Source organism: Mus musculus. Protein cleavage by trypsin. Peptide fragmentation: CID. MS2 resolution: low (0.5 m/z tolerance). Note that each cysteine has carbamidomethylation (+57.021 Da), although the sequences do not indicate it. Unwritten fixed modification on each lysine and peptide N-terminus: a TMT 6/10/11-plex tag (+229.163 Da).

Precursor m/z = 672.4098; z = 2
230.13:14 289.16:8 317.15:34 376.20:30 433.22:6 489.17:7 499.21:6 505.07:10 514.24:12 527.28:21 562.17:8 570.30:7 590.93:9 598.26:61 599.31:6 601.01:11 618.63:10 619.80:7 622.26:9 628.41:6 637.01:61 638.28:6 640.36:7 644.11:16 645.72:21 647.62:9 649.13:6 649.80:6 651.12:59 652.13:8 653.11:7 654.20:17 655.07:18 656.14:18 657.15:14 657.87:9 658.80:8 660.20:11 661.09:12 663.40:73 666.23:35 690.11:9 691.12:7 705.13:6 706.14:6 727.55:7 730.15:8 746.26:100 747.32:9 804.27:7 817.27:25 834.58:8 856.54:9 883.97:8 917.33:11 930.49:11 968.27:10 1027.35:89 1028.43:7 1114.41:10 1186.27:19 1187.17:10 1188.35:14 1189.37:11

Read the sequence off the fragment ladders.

The precursor appears at m/z 672.4098 with charge 2+; its neutral mass is 1342.805 Da.

y series, C-terminal end first, starting from the mass of water plus a proton (19.018):
y1 376.20: +357.18 = K(+229.16)
y2 489.17: +112.97 = L/I
y4 746.26: +257.09 = a gap consistent with A + W, or C(+57.02) + P, or E + Q, or R + T
y5 817.27: +71.01 = A
y6 930.49: +113.22 = L/I
y7 1027.35: +96.86 = P
What is left from the last y ion to MH+: 316.46 = S with the terminal +229.16

b series, read from the N-terminus, starting from a proton (1.007):
b1 317.15: +316.14 = S with the terminal +229.16
b3 527.28: +210.13 = a gap consistent with L/I + P
b4 598.26: +70.98 = A

Together the steps give SPLA<gap 257.09>LK, with each open stretch written as its mass. I and L are not distinguished.

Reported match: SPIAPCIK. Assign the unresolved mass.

The gap of 257.09 is PC[Carbamidomethyl], calculated 257.083.
Total: 1342.805 Da calculated, 1342.805 Da from the precursor.

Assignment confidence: 99%
Peaks accounted for: 289.16 a1 | 317.15 b1 | 376.20 y1 | 489.17 y2 | 499.21 a3 | 514.24 y7^2 | 527.28 b3 | 570.30 a4 | 598.26 b4 | 599.31 b4 13C | 663.40 p-18^2 | 746.26 y4 | 747.32 y4 13C | 817.27 y5 | 930.49 y6 | 1027.35 y7 | 1028.43 y7 13C